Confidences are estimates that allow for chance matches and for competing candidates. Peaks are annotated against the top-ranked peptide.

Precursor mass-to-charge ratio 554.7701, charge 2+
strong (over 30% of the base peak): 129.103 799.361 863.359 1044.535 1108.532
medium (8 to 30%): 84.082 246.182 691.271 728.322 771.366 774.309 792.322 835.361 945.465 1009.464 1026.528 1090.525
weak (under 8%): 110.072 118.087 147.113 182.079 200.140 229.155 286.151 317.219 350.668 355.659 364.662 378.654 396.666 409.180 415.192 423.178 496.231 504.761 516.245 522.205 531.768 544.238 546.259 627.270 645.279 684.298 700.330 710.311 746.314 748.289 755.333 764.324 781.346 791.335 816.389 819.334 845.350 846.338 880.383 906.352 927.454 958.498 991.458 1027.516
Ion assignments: 118.087 is y1 | 246.182 is y2 | 317.219 is y3 | 286.151 is b2 | 415.192 is b3 | 544.238 is b4 | 691.271 is b5 | 792.322 is b6 | 396.666 is b6^2 | 863.359 is b7 | 991.458 is b8 | 496.231 is b8^2 | 229.155 is y2-17 | 728.322 is b6-64 | 774.309 is b6-18 | 799.361 is b7-64 | 845.350 is b7-18 | 846.338 is b7-17 | 423.178 is b7-18^2 | 927.454 is b8-64 | 516.245 is a4 | 764.324 is a6 | 835.361 is a7 | 546.259 is prec-17^2 | 1108.532 is prec | 84.082 is immonium K-17
ID: REEEM(ox)TAKV (confidence 99%)
Molecular formula: C44H77N13O18S | Theoretical neutral mass: 1107.5230 Da | Error: +2.4 ppm | Bond coverage: 7 of 8 | Protein: Golgin subfamily A member 4 (GOLGA4, Q13439) | Taxon: Homo sapiens

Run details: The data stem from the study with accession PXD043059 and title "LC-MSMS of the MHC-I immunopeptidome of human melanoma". The sample is from Homo sapiens. The sample: extract: MHC class I immunoprecipitated peptides. Digestion: none; peptides measured without protease treatment. The instrument used was orbitrap.